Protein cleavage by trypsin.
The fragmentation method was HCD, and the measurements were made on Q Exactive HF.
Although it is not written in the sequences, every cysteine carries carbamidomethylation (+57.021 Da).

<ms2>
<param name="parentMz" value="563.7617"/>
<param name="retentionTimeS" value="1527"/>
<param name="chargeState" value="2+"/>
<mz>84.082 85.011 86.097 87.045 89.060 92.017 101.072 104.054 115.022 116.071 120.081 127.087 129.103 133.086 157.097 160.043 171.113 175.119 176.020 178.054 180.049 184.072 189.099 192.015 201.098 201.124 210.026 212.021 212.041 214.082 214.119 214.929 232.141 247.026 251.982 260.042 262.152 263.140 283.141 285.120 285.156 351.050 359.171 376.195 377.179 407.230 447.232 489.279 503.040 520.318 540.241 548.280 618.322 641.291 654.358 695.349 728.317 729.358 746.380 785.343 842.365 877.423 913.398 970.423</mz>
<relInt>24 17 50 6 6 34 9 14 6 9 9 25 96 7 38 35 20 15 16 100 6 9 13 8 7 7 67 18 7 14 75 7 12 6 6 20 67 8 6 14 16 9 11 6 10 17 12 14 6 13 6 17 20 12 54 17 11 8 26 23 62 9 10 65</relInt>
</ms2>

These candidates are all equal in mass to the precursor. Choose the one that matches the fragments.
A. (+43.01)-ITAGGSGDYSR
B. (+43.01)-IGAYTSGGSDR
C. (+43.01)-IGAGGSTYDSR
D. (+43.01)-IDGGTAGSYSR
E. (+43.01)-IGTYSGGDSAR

It is C, (+43.01)-IGAGGSTYDSR. b and y ions with a match: 5 for A, 8 for B, 13 for C, 4 for D and 5 for E.

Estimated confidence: probable
Assigned peaks:
- immonium L/I, 86.097
- a1, 129.103
- b1, 157.097
- y1, 175.119
- b2, 214.119
- y2, 262.152
- b3, 285.156
- y3-H2O, 359.171
- y3, 377.179
- y4, 540.241
- y5, 641.291
- y6, 728.317
- y7, 785.343
- y8, 842.365
- y9, 913.398
- y10, 970.423